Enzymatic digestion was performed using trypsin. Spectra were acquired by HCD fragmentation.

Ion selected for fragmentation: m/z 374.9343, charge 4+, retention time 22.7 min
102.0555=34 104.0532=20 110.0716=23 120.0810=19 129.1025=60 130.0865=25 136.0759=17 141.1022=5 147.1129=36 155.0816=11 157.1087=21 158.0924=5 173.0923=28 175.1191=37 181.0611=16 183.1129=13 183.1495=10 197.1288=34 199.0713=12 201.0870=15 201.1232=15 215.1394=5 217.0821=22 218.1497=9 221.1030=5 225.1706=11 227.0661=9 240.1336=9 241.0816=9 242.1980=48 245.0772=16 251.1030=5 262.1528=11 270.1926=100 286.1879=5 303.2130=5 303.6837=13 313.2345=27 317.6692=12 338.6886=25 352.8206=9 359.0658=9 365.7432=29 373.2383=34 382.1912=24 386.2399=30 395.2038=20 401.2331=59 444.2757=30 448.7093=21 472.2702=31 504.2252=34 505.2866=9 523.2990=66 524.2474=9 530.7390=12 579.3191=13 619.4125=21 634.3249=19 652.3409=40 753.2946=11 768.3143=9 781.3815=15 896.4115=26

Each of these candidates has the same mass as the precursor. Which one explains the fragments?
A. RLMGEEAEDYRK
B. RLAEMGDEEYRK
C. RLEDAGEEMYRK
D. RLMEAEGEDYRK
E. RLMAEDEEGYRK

Candidate E. The matched b and y ions number 6 for A, 5 for B, 3 for C, 7 for D and 12 for E.

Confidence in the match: high
Peak identities: 102.0555 -> Imm-E; 104.0532 -> Imm-M; 129.1025 -> y1-H2O; 130.0865 -> y1-NH3; 136.0759 -> Imm-Y; 147.1129 -> y1; 173.0923 -> AE-CO internal; 201.0870 -> AE internal; 201.1232 -> b3++; 217.0821 -> ED-CO internal; 227.0661 -> ED-H2O internal; 242.1980 -> a2; 245.0772 -> ED internal; 262.1528 -> y4++; 270.1926 -> b2; 286.1879 -> y2-NH3; 303.2130 -> y2; 317.6692 -> y5-H2O++; 373.2383 -> a3; 382.1912 -> y6-H2O++; 401.2331 -> b3; 444.2757 -> a4; 448.7093 -> y7++; 472.2702 -> b4; 504.2252 -> y8-H2O++; 505.2866 -> y4-H2O; 523.2990 -> y4; 634.3249 -> y5-H2O; 652.3409 -> y5; 781.3815 -> y6; 896.4115 -> y7